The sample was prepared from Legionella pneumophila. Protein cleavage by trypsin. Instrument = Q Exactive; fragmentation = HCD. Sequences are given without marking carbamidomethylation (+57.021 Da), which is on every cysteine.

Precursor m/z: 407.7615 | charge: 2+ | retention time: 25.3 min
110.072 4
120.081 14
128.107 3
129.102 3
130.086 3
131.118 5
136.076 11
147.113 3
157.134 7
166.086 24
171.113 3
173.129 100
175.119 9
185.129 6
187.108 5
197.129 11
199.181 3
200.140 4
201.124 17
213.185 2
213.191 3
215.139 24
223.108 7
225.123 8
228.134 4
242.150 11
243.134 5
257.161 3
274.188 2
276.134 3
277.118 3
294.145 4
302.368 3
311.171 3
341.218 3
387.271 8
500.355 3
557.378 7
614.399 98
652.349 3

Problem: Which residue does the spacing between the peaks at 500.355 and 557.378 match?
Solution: The gap is 57.023, which matches glycine (G), residue mass 57.021.

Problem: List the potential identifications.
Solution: SLGGIIVR
Confidence: 99%
Lower-ranked matches: nothing close

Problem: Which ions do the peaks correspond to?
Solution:
internal-LG	171.113
a2	173.129
y1	175.119
b2	201.124
internal-LGG	228.134
y2-NH3	257.161
y2	274.188
internal-LGGI	341.218
y3	387.271
y4	500.355
y5	557.378
y6	614.399